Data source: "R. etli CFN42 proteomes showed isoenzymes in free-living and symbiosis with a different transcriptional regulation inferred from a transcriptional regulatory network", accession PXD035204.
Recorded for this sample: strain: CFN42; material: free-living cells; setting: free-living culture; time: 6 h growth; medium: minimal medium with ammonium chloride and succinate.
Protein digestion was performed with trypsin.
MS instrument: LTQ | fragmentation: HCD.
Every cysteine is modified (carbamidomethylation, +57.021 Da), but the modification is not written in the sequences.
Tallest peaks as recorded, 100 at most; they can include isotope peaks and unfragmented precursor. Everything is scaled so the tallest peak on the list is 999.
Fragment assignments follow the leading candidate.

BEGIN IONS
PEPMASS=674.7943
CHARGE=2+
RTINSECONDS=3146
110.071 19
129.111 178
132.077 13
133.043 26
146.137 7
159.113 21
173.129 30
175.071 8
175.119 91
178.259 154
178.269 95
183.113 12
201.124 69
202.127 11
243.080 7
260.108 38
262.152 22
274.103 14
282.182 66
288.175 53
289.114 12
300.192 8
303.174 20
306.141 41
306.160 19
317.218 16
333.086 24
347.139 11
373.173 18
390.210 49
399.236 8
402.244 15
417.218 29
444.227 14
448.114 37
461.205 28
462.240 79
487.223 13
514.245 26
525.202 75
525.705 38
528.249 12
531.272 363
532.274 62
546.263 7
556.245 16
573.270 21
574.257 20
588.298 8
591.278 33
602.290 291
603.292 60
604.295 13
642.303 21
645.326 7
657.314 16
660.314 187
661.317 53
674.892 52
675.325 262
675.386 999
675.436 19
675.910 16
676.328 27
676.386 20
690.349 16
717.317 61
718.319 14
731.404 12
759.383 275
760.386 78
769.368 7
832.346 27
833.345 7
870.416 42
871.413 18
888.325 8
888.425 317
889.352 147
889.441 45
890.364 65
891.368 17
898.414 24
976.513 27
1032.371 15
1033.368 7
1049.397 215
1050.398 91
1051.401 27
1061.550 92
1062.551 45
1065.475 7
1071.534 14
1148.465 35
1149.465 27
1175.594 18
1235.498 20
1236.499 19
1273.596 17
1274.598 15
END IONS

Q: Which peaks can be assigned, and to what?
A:
133.04: imm(C(cam))
173.13: a2+
175.12: y1+
183.11: b2-H2O+
201.12: b2+
202.13: b2+ 13C
262.15: y2+
282.18: b3-H2O+
300.19: b3+
333.09: int(CGD)
347.14: int(SVC)
390.21: y3+
448.11: int(CGDD)
487.22: y4-H2O+
525.20: y9++
525.71: y9++ 13C
602.29: y5+
603.29: y5+ 13C
604.30: y5+ 13C2
717.32: y6+
718.32: y6+ 13C
832.35: y7+
833.35: y7+ 13C
1032.37: y9-NH3+
1033.37: y9-NH3+ 13C
1049.40: y9+
1050.40: y9+ 13C
1051.40: y9+ 13C2
1148.47: y10+
1149.47: y10+ 13C
1235.50: y11+
1236.50: y11+ 13C

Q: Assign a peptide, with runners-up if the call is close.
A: LSVCGDDPDQSR
Assignment confidence: confident, 99%